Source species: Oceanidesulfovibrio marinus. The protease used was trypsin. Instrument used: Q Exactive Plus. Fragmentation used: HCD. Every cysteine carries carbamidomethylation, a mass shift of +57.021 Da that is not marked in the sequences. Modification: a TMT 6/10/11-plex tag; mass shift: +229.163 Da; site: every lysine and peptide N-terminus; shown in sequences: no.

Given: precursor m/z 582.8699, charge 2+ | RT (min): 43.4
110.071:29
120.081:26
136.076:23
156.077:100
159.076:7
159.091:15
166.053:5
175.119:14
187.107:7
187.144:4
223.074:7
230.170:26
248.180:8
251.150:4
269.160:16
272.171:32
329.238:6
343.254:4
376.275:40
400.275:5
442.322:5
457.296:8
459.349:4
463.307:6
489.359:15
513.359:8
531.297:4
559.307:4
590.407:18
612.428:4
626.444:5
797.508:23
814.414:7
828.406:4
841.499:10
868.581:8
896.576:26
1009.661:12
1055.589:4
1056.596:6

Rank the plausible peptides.
GLILGGGVIH (almost certain, 99%)

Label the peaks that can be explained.
110.071 imm(H) | 156.077 y1 | 230.170 tag ion | 251.150 y2-H2O | 269.160 y2 | 400.275 b2 | 513.359 b3 | 626.444 b4 | 797.508 b7 | 868.581 a8 | 896.576 b8 | 1009.661 b9

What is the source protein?
SufD family Fe-S cluster assembly protein (DQK91_11755, A0A6P1ZIQ2), residues 302 to 311.

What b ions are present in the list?
b2, b3, b4, b7, b8 and b9.